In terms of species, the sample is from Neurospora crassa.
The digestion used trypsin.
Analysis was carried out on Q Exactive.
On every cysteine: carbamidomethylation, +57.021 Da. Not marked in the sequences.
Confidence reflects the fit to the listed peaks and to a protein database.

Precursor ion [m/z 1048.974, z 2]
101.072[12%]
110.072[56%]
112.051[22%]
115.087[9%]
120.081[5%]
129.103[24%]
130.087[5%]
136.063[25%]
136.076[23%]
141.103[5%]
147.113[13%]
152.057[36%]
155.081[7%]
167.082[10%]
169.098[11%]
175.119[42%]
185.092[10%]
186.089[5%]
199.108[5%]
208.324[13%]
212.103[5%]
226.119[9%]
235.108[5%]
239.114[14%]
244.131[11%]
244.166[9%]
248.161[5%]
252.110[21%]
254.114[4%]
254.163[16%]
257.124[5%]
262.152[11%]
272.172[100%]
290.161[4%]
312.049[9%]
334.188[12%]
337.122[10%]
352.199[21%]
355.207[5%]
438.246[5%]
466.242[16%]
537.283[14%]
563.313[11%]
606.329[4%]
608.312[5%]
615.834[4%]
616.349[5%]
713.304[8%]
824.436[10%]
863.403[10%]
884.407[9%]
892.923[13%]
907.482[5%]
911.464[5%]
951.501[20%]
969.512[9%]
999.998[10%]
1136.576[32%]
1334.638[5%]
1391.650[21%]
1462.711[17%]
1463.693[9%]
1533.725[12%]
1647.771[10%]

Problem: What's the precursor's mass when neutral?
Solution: The m/z less the proton mass (1.00728), all multiplied by 2, is 2095.933 Da.

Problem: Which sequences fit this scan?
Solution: LTHNAAGS[Phospho]EPQSNFSTLSR
ID confidence: almost certain

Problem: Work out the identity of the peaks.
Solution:
175.12  y1
262.15  y2
563.31  y5
824.44  y7
911.46  y8
1136.58  y10
352.20  b3
466.24  b4
537.28  b5
608.31  b6
1334.64  y12-H3PO4
1391.65  y13-H3PO4
1462.71  y14-H3PO4
1533.73  y15-H3PO4
1647.77  y16-H3PO4
892.92  y17-H3PO4++
334.19  b3-H2O
863.40  b9-H3PO4
438.25  a4
1000.00  precursor-H3PO4++
257.12  int NAA
101.07  imm Q
110.07  imm H
120.08  imm F